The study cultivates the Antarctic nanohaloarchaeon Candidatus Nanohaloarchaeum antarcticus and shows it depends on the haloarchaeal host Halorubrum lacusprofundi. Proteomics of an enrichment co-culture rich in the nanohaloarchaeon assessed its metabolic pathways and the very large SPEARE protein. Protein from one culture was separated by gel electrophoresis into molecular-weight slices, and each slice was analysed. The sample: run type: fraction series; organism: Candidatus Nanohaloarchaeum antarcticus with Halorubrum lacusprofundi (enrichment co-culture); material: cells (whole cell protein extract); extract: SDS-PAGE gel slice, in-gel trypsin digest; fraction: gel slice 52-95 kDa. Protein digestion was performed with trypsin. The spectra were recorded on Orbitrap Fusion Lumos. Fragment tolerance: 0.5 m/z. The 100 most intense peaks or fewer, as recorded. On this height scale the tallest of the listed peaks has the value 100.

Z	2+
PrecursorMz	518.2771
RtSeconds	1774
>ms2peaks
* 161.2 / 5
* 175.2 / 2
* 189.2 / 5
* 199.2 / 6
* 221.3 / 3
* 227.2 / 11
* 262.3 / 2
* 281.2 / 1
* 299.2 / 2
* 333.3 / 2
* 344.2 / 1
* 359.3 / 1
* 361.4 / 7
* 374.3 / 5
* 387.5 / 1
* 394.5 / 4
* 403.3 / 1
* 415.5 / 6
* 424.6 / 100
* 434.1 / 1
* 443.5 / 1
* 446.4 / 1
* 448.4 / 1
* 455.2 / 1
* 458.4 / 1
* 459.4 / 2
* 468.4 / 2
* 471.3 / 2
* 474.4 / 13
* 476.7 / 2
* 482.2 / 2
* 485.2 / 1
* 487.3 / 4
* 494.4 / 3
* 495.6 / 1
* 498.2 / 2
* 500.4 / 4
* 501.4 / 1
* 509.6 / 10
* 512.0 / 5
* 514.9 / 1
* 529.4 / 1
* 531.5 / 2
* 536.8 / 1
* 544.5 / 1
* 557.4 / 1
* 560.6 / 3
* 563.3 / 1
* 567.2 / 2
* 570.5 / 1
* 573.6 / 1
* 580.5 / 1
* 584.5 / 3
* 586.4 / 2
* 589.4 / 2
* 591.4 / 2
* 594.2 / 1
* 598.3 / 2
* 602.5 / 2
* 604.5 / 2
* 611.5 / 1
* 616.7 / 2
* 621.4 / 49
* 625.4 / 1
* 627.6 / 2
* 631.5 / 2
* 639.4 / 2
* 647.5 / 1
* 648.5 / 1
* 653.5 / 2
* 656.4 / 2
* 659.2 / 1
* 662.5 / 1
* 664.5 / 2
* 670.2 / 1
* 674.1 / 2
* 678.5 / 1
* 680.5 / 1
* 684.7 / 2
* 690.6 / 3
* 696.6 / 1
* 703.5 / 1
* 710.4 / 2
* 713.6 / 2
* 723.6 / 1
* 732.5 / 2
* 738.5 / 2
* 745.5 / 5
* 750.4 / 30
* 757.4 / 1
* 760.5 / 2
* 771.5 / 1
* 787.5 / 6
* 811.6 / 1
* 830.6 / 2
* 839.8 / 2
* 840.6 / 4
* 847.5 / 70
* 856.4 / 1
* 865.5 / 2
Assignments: [(175.2, "y1"), (361.4, "y3"), (474.4, "y4"), (621.4, "y5"), (750.4, "y6"), (847.5, "y7"), (424.6, "y7²⁺"), (189.2, "b2"), (604.5, "y5-NH3"), (732.5, "y6-H2O"), (830.6, "y7-NH3"), (161.2, "a2"), (509.6, "precursor-H2O²⁺")]
Proposed peptides:
  STPEFIVSR | confident, 99%
PTMs: none; Calculated monoisotopic mass: 1034.5397 Da; Mass error: -0.0 ppm; Observed mass: 1034.540 Da; Order not fixed by the main ion series: S1-T2, V7-S8